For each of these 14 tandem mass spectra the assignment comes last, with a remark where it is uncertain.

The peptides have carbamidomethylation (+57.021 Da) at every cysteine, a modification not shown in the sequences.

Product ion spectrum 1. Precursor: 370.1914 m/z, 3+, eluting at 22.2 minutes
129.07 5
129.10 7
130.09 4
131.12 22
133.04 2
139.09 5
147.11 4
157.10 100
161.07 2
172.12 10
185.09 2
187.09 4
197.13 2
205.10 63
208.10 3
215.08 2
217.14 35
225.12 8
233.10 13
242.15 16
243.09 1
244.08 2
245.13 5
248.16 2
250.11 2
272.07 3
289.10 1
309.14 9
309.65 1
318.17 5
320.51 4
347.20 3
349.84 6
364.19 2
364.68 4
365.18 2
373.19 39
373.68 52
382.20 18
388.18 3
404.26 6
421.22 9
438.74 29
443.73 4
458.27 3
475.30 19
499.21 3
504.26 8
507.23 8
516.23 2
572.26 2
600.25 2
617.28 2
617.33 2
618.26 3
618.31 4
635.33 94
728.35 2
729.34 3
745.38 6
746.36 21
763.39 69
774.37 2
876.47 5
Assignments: 147.11 (y(1)), 248.16 (y(2)), 404.26 (y(3)), 475.30 (y(4)), 635.33 (y(5)), 318.17 (y(5)(2+)), 763.39 (y(6)), 382.20 (y(6)(2+)), 876.47 (y(7)), 438.74 (y(7)(2+)), 504.26 (y(8)(2+)), 233.10 (b(2)), 129.10 (y(1)-H2O), 130.09 (y(1)-NH3), 458.27 (y(4)-NH3), 618.31 (y(5)-NH3), 745.38 (y(6)-H2O), 746.36 (y(6)-NH3), 373.19 (y(6)-H2O(2+)), 373.68 (y(6)-NH3(2+)), 215.08 (b(2)-H2O), 205.10 (a(2)), 364.19 (p-H2O(3+)), 217.14 (int MI-CO), 242.15 (int IQ), 245.13 (int MI), 289.10 (int QC), 388.18 (int CAR), 516.23 (int QCAR), 133.04 (immonium C(cam))
Proposed peptides:
1. TMIQCARTK (prob. 99%)
Mods: only the fixed ones
Formula: C44H81N15O14S2
Theoretical neutral mass: 1107.5529 Da
Neutral mass: 1107.552 Da

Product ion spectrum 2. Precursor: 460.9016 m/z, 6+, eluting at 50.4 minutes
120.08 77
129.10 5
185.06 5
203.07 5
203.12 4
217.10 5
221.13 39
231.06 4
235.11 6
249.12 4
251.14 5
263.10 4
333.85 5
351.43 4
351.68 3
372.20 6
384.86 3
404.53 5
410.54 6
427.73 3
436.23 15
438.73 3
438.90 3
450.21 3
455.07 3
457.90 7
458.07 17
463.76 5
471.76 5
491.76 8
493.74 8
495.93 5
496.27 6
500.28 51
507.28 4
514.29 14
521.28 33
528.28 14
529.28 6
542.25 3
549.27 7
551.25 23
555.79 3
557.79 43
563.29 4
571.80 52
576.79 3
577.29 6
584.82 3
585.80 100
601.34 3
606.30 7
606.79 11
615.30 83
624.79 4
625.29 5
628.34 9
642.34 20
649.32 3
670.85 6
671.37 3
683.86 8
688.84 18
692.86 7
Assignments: 601.34 (y(6)), 471.76 (y(9)(2+)), 500.28 (y(10)(2+)), 333.85 (y(10)(3+)), 557.79 (y(11)(2+)), 372.20 (y(11)(3+)), 615.30 (y(12)(2+)), 410.54 (y(12)(3+)), 688.84 (y(13)(2+)), 203.07 (b(2)), 529.28 (b(5)), 521.28 (b(9)(2+)), 585.80 (b(10)(2+)), 642.34 (b(11)(2+)), 692.86 (b(12)(2+)), 129.10 (y(1)-H2O), 427.73 (y(8)-NH3(2+)), 491.76 (y(10)-NH3(2+)), 549.27 (y(11)-NH3(2+)), 606.30 (y(12)-H2O(2+)), 606.79 (y(12)-NH3(2+)), 185.06 (b(2)-H2O), 576.79 (b(10)-H2O(2+)), 577.29 (b(10)-NH3(2+)), 683.86 (b(12)-H2O(2+)), 457.90 (p-H2O(6+)), 458.07 (p-NH3(6+)), 221.13 (int TF-CO), 231.06 (int DD), 235.11 (int FD-CO), 249.12 (int TF), 263.10 (int FD), 120.08 (immonium F)
Proposed peptides:
1. DSRAVIRENELTFDDGANRGGRPSK (prob. 90%)
Mods: none
Formula: C113H186N40O41
Theoretical neutral mass: 2759.3699 Da
Neutral mass: 2759.366 Da

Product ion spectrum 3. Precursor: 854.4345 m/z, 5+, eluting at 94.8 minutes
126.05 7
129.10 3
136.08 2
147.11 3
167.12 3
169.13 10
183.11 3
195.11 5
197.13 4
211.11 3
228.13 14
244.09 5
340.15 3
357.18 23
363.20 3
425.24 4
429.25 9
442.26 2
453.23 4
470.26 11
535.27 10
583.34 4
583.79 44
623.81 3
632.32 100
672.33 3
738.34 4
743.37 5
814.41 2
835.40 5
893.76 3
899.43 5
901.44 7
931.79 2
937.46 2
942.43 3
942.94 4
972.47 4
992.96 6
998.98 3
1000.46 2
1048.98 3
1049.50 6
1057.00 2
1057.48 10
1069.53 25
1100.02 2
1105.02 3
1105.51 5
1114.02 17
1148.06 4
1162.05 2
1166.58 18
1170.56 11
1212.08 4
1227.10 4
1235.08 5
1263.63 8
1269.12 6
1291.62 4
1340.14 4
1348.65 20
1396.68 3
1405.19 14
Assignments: 147.11 (y(1)), 429.25 (y(4)), 672.33 (y(6)), 743.37 (y(7)), 814.41 (y(8)), 901.44 (y(9)), 972.47 (y(10)), 1069.53 (y(11)), 535.27 (y(11)(2+)), 1166.58 (y(12)), 583.79 (y(12)(2+)), 1263.63 (y(13)), 632.32 (y(13)(2+)), 228.13 (b(2)), 357.18 (b(3)), 470.26 (b(4)), 583.34 (b(5)), 1235.08 (b(21)(2+)), 1291.62 (b(22)(2+)), 1348.65 (b(23)(2+)), 899.43 (b(23)(3+)), 1405.19 (b(24)(2+)), 129.10 (y(1)-H2O), 623.81 (y(13)-NH3(2+)), 211.11 (b(2)-NH3), 340.15 (b(3)-NH3), 453.23 (b(4)-NH3), 1340.14 (b(23)-NH3(2+)), 1396.68 (b(24)-NH3(2+)), 442.26 (a(4)), 167.12 (int PP-CO), 169.13 (int PV-CO), 195.11 (int PP), 197.13 (int PV), 244.09 (int NE), 363.20 (int PPPA)
Proposed peptides:
1. LNELLETSNFQNRDLSDVHQDLNIPVPPPASAANEPNAK (prob. 90%)
Mods: none
Formula: C184H291N53O64
Theoretical neutral mass: 4267.1145 Da
Neutral mass: 4267.136 Da

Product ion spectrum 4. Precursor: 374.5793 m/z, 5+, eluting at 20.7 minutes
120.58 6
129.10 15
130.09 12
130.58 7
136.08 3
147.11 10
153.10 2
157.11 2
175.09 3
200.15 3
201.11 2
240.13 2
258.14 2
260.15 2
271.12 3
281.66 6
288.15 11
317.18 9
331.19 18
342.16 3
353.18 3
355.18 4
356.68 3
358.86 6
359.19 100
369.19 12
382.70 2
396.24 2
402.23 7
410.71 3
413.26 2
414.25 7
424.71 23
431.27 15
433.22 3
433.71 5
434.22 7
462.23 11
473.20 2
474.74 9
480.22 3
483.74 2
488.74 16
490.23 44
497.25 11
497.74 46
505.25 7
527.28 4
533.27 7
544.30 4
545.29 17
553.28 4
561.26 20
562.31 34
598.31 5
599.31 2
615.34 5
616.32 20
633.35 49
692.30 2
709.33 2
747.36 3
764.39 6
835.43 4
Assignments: 147.11 (y(1)), 288.15 (y(4)(2+)), 356.68 (y(5)(2+)), 129.10 (y(1)-H2O), 130.09 (y(1)-NH3), 271.12 (b(4)-NH3(2+)), 136.08 (immonium Y)
Proposed peptides:
1. HKYEAEEQAAHQHYK (prob. 60%)
Neutral mass: 1867.860 Da

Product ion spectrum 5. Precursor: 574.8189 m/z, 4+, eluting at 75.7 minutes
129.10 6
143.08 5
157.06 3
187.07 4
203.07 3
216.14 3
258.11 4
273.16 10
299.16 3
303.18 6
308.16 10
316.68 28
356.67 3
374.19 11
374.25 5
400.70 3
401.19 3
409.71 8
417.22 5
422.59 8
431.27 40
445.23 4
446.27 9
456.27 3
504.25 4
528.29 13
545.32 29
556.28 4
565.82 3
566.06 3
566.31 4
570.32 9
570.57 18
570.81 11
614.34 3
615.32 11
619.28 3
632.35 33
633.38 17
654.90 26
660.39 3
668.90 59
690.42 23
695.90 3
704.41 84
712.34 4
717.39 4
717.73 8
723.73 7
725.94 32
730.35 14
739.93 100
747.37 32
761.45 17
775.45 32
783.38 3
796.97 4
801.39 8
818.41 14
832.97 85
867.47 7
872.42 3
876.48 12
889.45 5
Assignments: 374.25 (y(3)), 431.27 (y(4)), 216.14 (y(4)(2+)), 545.32 (y(5)), 273.16 (y(5)(2+)), 632.35 (y(6)), 316.68 (y(6)(2+)), 747.37 (y(7)), 374.19 (y(7)(2+)), 818.41 (y(8)), 409.71 (y(8)(2+)), 889.45 (y(9)), 445.23 (y(9)(2+)), 614.34 (y(18)(3+)), 456.27 (b(3)), 633.38 (b(10)(2+)), 422.59 (b(10)(3+)), 668.90 (b(11)(2+)), 446.27 (b(11)(3+)), 704.41 (b(12)(2+)), 739.93 (b(13)(2+)), 775.45 (b(14)(2+)), 832.97 (b(15)(2+)), 876.48 (b(16)(2+)), 717.39 (b(20)(3+)), 129.10 (y(1)-H2O), 528.29 (y(5)-NH3), 615.32 (y(6)-NH3), 308.16 (y(6)-NH3(2+)), 730.35 (y(7)-NH3), 801.39 (y(8)-NH3), 400.70 (y(8)-H2O(2+)), 401.19 (y(8)-NH3(2+)), 872.42 (y(9)-NH3), 660.39 (b(11)-NH3(2+)), 695.90 (b(12)-NH3(2+)), 867.47 (b(16)-H2O(2+)), 570.32 (p-H2O(4+)), 570.57 (p-NH3(4+)), 143.08 (int AA), 187.07 (int AD), 203.07 (int DS), 258.11 (int AAD), 570.81 (p-NH3(4+)+i), 717.73 (b(20)(3+)+i)
Proposed peptides:
1. LWRLLAERLNAAAADSNGARK (prob. 99%)
Mods: none
Formula: C99H166N34O29
Theoretical neutral mass: 2295.2560 Da
Neutral mass: 2295.246 Da

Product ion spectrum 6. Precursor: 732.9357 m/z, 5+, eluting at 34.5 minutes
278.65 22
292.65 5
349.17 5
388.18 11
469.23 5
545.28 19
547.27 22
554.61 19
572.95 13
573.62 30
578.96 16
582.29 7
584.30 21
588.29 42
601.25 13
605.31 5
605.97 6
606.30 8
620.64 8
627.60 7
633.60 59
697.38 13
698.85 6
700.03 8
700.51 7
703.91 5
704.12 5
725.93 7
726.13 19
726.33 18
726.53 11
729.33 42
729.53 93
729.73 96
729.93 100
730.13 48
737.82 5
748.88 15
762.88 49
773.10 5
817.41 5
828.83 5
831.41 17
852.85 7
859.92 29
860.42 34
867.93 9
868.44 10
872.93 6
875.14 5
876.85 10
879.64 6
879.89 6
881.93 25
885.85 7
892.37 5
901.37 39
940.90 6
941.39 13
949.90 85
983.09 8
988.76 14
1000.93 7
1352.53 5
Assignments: 349.17 (y(3)), 547.27 (y(5)), 852.85 (y(14)(2+)), 901.37 (y(15)(2+)), 601.25 (y(15)(3+)), 949.90 (y(16)(2+)), 633.60 (y(16)(3+)), 988.76 (y(25)(3+)), 388.18 (b(3)), 584.30 (b(5)), 292.65 (b(5)(2+)), 697.38 (b(6)), 698.85 (b(12)(2+)), 762.88 (b(13)(2+)), 831.41 (b(14)(2+)), 554.61 (b(14)(3+)), 881.93 (b(15)(2+)), 588.29 (b(15)(3+)), 620.64 (b(16)(3+)), 892.37 (y(15)-H2O(2+)), 940.90 (y(16)-H2O(2+)), 941.39 (y(16)-NH3(2+)), 469.23 (b(8)-NH3(2+)), 872.93 (b(15)-H2O(2+)), 729.33 (p-H2O(5+)), 729.53 (p-NH3(5+)), 729.73 (p-NH3(5+)+i), 729.93 (p-NH3(5+)+2i), 730.13 (p-NH3(5+)+3i)
Proposed peptides:
1. RACPVLPCSRAQQHTPPGECCPRCTHPTSDK (prob. 90%)
Mods: only the fixed ones
Formula: C147H238N52O48S5
Theoretical neutral mass: 3659.6385 Da
Neutral mass: 3659.642 Da

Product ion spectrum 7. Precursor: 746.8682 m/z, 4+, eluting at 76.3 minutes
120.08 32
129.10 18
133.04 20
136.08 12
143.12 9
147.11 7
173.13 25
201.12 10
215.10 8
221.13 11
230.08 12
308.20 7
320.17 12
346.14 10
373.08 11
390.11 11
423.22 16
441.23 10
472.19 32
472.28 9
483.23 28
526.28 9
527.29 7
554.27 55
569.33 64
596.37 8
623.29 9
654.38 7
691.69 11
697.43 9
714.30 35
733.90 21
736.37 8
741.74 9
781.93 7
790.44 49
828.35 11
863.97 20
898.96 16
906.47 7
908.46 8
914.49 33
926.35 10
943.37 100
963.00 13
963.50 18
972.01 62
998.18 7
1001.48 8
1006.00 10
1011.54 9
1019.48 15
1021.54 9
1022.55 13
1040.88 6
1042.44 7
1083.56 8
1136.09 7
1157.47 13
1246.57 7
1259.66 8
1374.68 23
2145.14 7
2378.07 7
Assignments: 147.11 (y(1)), 472.28 (y(4)), 569.33 (y(5)), 697.43 (y(6)), 596.37 (y(10)(2+)), 733.90 (y(12)(2+)), 790.44 (y(13)(2+)), 527.29 (y(13)(3+)), 863.97 (y(14)(2+)), 914.49 (y(15)(2+)), 972.01 (y(16)(2+)), 1021.54 (y(17)(2+)), 1136.09 (y(19)(2+)), 320.17 (b(2)), 483.23 (b(3)), 554.27 (b(4)), 714.30 (b(5)), 828.35 (b(6)), 943.37 (b(7)), 472.19 (b(7)(2+)), 1042.44 (b(8)), 1157.47 (b(9)), 129.10 (y(1)-H2O), 781.93 (y(13)-NH3(2+)), 963.00 (y(16)-H2O(2+)), 963.50 (y(16)-NH3(2+)), 926.35 (b(7)-NH3), 526.28 (a(4)), 215.10 (int DV), 230.08 (int ND), 308.20 (int PPI), 390.11 (int CND), 423.22 (int PPID), 120.08 (immonium F), 133.04 (immonium C(cam)), 136.08 (immonium Y)
Proposed peptides:
1. RYYACNDVDTFLCDRPLQKPPIDK (prob. 99%)
Mods: only the fixed ones
Formula: C131H202N36O40S2
Theoretical neutral mass: 2983.4320 Da
Neutral mass: 2983.444 Da

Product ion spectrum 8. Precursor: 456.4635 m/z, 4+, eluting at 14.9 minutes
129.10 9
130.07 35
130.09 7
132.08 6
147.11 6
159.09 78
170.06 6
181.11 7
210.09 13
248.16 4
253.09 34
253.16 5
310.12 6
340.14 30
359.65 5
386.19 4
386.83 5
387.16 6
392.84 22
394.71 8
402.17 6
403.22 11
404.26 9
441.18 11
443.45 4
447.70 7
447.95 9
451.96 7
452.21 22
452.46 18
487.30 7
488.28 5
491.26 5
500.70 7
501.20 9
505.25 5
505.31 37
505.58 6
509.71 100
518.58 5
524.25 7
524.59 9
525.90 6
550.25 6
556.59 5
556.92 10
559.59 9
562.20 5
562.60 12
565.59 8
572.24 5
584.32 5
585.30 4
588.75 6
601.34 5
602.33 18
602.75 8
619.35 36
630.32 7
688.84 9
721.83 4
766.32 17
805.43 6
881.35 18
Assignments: 147.11 (y(1)), 248.16 (y(2)), 404.26 (y(3)), 505.31 (y(4)), 253.16 (y(4)(2+)), 619.35 (y(5)), 805.43 (y(6)), 403.22 (y(6)(2+)), 688.84 (y(11)(2+)), 505.25 (y(12)(3+)), 524.25 (y(13)(3+)), 562.60 (y(14)(3+)), 253.09 (b(2)), 310.12 (b(3)), 562.20 (b(5)), 359.65 (b(6)(2+)), 509.71 (b(9)(2+)), 340.14 (b(9)(3+)), 602.75 (b(10)(2+)), 402.17 (b(10)(3+)), 525.90 (b(13)(3+)), 129.10 (y(1)-H2O), 130.09 (y(1)-NH3), 487.30 (y(4)-H2O), 488.28 (y(4)-NH3), 601.34 (y(5)-H2O), 602.33 (y(5)-NH3), 394.71 (y(6)-NH3(2+)), 500.70 (b(9)-H2O(2+)), 501.20 (b(9)-NH3(2+)), 451.96 (p-H2O(4+)), 452.21 (p-NH3(4+)), 159.09 (immonium W), 452.46 (p-NH3(4+)+i), 505.58 (y(12)(3+)+i), 524.59 (y(13)(3+)+i)
Proposed peptides:
1. HDGHDRQGDWNTRTK (prob. 99%)
Mods: none
Formula: C74H111N29O26
Theoretical neutral mass: 1821.8255 Da
Neutral mass: 1821.825 Da

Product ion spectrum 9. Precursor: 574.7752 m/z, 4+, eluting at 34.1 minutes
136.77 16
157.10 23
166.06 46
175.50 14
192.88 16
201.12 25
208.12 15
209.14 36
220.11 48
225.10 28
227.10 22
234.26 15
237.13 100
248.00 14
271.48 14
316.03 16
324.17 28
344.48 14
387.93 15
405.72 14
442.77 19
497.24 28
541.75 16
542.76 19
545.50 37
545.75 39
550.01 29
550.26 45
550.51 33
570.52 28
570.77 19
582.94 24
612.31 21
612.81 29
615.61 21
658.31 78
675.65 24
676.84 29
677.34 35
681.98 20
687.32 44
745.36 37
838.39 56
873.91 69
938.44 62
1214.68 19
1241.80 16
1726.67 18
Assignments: 612.31 (y(9)(2+)), 676.84 (y(10)(2+)), 745.36 (y(11)(2+)), 497.24 (y(11)(3+)), 838.39 (y(13)(2+)), 873.91 (y(14)(2+)), 582.94 (y(14)(3+)), 938.44 (y(15)(2+)), 658.31 (y(16)(3+)), 687.32 (y(17)(3+)), 550.01 (y(18)(4+)), 237.13 (b(2)), 324.17 (b(3)), 550.26 (b(5)), 209.14 (a(2)), 570.52 (p-NH3(4+)), 225.10 (int HS), 227.10 (int PE), 570.77 (p-NH3(4+)+i), 612.81 (y(9)(2+)+i), 677.34 (y(10)(2+)+i)
Proposed peptides:
1. VHSPEAGEHECVLCRTRMK (prob. 90%)
Mods: only the fixed ones
Formula: C93H154N32O30S3
Theoretical neutral mass: 2295.0671 Da
Neutral mass: 2295.072 Da

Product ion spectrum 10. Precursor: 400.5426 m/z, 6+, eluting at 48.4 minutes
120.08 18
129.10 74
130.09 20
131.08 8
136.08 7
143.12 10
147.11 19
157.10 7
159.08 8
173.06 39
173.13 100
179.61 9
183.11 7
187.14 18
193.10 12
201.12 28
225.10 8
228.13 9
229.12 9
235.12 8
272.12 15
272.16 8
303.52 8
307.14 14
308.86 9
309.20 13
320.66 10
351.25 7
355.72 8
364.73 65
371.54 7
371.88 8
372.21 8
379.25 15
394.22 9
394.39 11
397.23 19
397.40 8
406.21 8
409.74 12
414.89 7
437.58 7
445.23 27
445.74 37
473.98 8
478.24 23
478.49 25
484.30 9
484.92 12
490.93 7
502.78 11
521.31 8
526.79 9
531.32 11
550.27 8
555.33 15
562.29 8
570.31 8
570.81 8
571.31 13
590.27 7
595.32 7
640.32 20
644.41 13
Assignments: 147.11 (y(1)), 307.14 (y(2)), 406.21 (y(3)), 640.32 (y(5)), 320.66 (y(5)(2+)), 526.79 (y(9)(2+)), 595.32 (y(10)(2+)), 562.29 (y(14)(3+)), 201.12 (b(2)), 272.16 (b(3)), 129.10 (y(1)-H2O), 130.09 (y(1)-NH3), 183.11 (b(2)-H2O), 173.13 (a(2))
Proposed peptides:
1. TVASLQNHLNMHNGIKPHVCK (prob. 90%)
Mods: only the fixed ones
Formula: C102H168N34O29S2
Theoretical neutral mass: 2397.2158 Da
Neutral mass: 2397.212 Da

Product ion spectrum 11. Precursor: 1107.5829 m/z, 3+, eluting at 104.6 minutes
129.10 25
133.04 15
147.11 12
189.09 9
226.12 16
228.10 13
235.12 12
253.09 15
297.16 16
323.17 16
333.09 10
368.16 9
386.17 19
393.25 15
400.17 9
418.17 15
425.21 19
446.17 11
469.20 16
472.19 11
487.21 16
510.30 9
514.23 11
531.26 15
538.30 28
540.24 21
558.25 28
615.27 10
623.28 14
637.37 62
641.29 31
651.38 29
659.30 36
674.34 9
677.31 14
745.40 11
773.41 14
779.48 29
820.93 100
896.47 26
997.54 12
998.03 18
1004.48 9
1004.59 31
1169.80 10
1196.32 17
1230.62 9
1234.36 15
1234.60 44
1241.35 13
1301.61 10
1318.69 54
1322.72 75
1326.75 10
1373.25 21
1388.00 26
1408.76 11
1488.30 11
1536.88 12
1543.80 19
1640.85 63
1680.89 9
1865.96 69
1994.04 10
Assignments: 147.11 (y(1)), 393.25 (y(3)), 637.37 (y(5)), 896.47 (y(7)), 1318.69 (y(11)), 1543.80 (y(13)), 1640.85 (y(14)), 820.93 (y(14)(2+)), 1865.96 (y(16)), 1994.04 (y(17)), 997.54 (y(17)(2+)), 1322.72 (y(23)(2+)), 1373.25 (y(24)(2+)), 1408.76 (y(25)(2+)), 189.09 (b(2)), 677.31 (b(8)), 1680.89 (b(17)), 129.10 (y(1)-H2O), 228.10 (b(3)-H2O), 386.17 (b(5)-H2O), 487.21 (b(6)-H2O), 558.25 (b(7)-H2O), 659.30 (b(8)-H2O), 226.12 (int PQ), 297.16 (int PAQ), 323.17 (int PQP), 425.21 (int PAQQ), 472.19 (int PDMQ), 538.30 (int PAQQL), 651.38 (int PAQQLL), 998.03 (y(17)(2+)+i)
Proposed peptides:
1. TSGTGTATPAQQLLKPQPPQPLPDMQPFFVK (prob. 90%)
Mods: none
Formula: C151H238N38O44S
Theoretical neutral mass: 3319.7275 Da
Neutral mass: 3319.727 Da

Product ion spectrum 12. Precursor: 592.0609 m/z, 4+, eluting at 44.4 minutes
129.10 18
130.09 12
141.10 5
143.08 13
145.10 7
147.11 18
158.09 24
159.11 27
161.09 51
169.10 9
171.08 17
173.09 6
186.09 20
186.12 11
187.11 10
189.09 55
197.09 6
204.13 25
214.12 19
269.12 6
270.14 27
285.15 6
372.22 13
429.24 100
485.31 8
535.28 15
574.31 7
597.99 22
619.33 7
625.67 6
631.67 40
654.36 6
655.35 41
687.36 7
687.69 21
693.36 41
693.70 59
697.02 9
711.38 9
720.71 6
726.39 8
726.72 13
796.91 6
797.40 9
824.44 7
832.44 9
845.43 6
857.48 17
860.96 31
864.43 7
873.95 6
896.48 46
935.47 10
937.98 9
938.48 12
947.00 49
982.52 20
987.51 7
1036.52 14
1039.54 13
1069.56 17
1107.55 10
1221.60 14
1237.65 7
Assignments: 147.11 (y(1)), 204.13 (y(2)), 372.22 (y(4)), 485.31 (y(5)), 857.48 (y(8)), 429.24 (y(8)(2+)), 1069.56 (y(10)), 535.28 (y(10)(2+)), 1237.65 (y(12)), 619.33 (y(12)(2+)), 860.96 (y(18)(2+)), 574.31 (y(18)(3+)), 896.48 (y(19)(2+)), 597.99 (y(19)(3+)), 947.00 (y(20)(2+)), 631.67 (y(20)(3+)), 982.52 (y(21)(2+)), 655.35 (y(21)(3+)), 1039.54 (y(22)(2+)), 693.36 (y(22)(3+)), 726.39 (y(23)(3+)), 189.09 (b(2)), 129.10 (y(1)-H2O), 130.09 (y(1)-NH3), 186.12 (y(2)-H2O), 187.11 (y(2)-NH3), 938.48 (y(20)-NH3(2+)), 171.08 (b(2)-H2O), 270.14 (b(3)-H2O), 161.09 (a(2)), 141.10 (int AP-CO), 143.08 (int AA), 145.10 (int AT-CO), 158.09 (int NA-CO), 169.10 (int AP), 173.09 (int AT), 186.09 (int NA), 214.12 (int VN), 285.15 (int VNA), 693.70 (y(22)(3+)+i), 726.72 (y(23)(3+)+i)
Proposed peptides:
1. TSVNATAGGARAAPAPDTRDLPAGK (prob. 99%)
Mods: none
Formula: C98H165N33O35
Theoretical neutral mass: 2364.2146 Da
Neutral mass: 2364.214 Da

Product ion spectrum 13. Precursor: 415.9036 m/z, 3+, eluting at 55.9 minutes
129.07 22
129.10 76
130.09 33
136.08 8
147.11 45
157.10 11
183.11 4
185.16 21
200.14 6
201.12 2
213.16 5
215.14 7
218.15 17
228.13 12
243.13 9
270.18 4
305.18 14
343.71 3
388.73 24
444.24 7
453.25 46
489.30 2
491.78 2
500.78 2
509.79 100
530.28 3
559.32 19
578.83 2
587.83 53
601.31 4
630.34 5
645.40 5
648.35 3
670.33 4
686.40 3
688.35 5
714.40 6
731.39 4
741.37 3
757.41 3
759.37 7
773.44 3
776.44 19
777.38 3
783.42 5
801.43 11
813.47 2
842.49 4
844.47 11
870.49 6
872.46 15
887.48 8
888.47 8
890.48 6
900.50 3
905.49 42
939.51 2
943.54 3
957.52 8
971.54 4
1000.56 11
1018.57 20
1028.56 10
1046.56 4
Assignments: 147.11 (y(1)), 218.15 (y(2)), 305.18 (y(3)), 489.30 (y(5)), 645.40 (y(6)), 776.44 (y(7)), 388.73 (y(7)(2+)), 905.49 (y(8)), 453.25 (y(8)(2+)), 1018.57 (y(9)), 509.79 (y(9)(2+)), 559.32 (y(10)(2+)), 587.83 (y(11)(2+)), 129.07 (b(2)), 228.13 (b(3)), 757.41 (b(7)), 1028.56 (b(10)), 129.10 (y(1)-H2O), 130.09 (y(1)-NH3), 201.12 (y(2)-NH3), 887.48 (y(8)-H2O), 888.47 (y(8)-NH3), 444.24 (y(8)-H2O(2+)), 1000.56 (y(9)-H2O), 500.78 (y(9)-H2O(2+)), 578.83 (y(11)-H2O(2+)), 200.14 (a(3)), 157.10 (int GV), 185.16 (int VI-CO), 213.16 (int VI), 215.14 (int IE-CO), 243.13 (int IE), 270.18 (int GVI), 530.28 (int IEMR)
Proposed peptides:
1. AGVIEMRALSAK (prob. 99%)
Mods: none
Formula: C53H96N16O16S
Theoretical neutral mass: 1244.6911 Da
Neutral mass: 1244.689 Da

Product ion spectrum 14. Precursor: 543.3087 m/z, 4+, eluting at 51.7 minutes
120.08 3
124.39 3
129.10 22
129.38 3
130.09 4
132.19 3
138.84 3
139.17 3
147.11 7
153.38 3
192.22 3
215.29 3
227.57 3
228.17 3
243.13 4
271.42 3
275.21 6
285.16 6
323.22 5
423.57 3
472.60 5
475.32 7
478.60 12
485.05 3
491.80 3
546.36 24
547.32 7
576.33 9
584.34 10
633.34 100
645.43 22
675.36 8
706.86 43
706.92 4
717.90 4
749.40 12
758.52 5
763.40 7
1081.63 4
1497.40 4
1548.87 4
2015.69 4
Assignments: 147.11 (y(1)), 275.21 (y(2)), 475.32 (y(4)), 546.36 (y(5)), 645.43 (y(6)), 323.22 (y(6)(2+)), 758.52 (y(7)), 547.32 (b(11)(2+)), 633.34 (b(13)(2+)), 706.86 (b(14)(2+)), 763.40 (b(15)(2+)), 129.10 (y(1)-H2O), 130.09 (y(1)-NH3), 228.17 (int VK)
Proposed peptides:
1. GRLNRLPAAGSGDM[Oxidation]IVATVKK (prob. 90%)
Mods: oxidation on M14
Formula: C92H164N30O28S
Theoretical neutral mass: 2169.2052 Da
Neutral mass: 2169.206 Da

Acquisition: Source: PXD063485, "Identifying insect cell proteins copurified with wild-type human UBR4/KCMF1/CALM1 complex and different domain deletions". Source organism: Trichoplusia ni. Human UBR4/KCMF1/CALM1 E4 ubiquitin ligase complexes (wild type and deletions of the KCMF1 ZZ-DZB domain, the UBR4 BS2 domain or the UBR4 UBL domain) were purified from insect cells. LC-MS identified insect proteins that copurify with the complexes, looking for proteins lost on domain deletion. Digests with three proteases were used to map the native N-termini of the copurified proteins. Each run is a combined search result covering several complex variants. Experimental condition: strain: High Five cells; material: purified recombinant human UBR4/KCMF1/CALM1 complex with copurified insect proteins; extract: HisTrap affinity and size-exclusion purification. Proteins were cut into peptides with trypsin. Fragmentation: HCD; instrument: Orbitrap Exploris 480.